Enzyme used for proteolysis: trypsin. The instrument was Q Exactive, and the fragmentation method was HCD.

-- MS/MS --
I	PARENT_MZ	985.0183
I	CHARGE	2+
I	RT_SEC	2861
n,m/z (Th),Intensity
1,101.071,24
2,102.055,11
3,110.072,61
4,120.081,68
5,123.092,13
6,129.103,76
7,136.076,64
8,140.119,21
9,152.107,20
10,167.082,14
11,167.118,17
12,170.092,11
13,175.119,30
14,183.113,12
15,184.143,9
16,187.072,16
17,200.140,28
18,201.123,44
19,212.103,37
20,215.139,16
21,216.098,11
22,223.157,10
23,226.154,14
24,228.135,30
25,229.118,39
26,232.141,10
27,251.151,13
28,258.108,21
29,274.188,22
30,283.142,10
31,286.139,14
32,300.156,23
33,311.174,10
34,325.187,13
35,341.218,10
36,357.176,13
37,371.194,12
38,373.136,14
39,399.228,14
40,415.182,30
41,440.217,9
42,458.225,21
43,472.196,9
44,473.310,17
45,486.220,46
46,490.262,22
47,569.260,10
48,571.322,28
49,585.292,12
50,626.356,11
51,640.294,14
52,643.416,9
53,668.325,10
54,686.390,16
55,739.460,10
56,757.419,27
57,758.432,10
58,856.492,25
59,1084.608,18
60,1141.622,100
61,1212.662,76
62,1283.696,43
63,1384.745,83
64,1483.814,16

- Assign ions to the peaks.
  y1 at 175.119; y2 at 274.188; y4 at 490.262; y5 at 686.390; y6 at 757.419; y7 at 856.492; y9 at 1084.608; y10 at 1141.622; y11 at 1212.662; y12 at 1283.696; y13 at 1384.745; y14 at 1483.814; b2 at 229.118; b3 at 300.156; b4 at 415.182; b5 at 486.220; b6 at 585.292; b7-H2O at 668.325; a2 at 201.123; a5 at 458.225; int. AD at 187.072; int. AGV at 228.135; int. ADA at 258.108; int. DAV at 286.139; int. ADAV at 357.176; int. IADA at 371.194; int. VEVA at 399.228; imm(E) at 102.055

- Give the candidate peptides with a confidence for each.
  1) DIADAVTAAGVEVAK(cr)SEVR (confidence 99%)

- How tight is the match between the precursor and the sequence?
  The calculated m/z equals 985.0155; accordingly, the error equals +2.9 ppm.

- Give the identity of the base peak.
  Peak at m/z 1141.622, assigned y10: the last 10 residues (GVEVAKSEVR), charge 1+.

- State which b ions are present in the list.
  b2, b3, b4, b5 and b6.

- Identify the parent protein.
  Large ribosomal subunit protein bL9 (rplI, P0A7R3), residues 98 to 116.